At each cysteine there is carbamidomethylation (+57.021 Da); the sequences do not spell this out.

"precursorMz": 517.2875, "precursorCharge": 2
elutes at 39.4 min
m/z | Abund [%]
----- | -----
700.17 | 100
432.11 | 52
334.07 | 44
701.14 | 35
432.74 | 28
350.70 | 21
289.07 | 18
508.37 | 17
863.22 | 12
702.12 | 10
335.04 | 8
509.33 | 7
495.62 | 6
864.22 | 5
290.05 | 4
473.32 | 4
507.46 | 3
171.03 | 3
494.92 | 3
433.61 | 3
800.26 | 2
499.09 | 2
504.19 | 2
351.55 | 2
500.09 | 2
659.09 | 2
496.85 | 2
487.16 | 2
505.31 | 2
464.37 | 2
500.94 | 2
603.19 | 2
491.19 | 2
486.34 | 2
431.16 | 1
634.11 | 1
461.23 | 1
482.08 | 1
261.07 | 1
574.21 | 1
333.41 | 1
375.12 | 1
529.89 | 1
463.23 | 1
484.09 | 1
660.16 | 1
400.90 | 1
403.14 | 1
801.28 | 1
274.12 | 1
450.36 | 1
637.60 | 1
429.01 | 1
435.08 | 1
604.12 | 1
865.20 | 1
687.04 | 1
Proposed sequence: GLYPVETVR - high
Molecular formula: C47H76N12O14
Calculated monoisotopic mass: 1032.5604 Da
Share of listed intensity explained: 67%
Cleavages seen: 3 of 8
Fragment assignments: 504.19 [y_4] | 700.17 [y_6] | 350.70 [y_6^2] | 863.22 [y_7] | 432.11 [y_7^2] | 171.03 [b_2] | 334.07 [b_3] | 508.37 [parent-H2O^2] | 701.14 [y_6 iso1] | 864.22 [y_7 iso1]

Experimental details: enzyme=trypsin. Fragmentation technique: CID. Fragment m/z values are accurate only to about 0.5.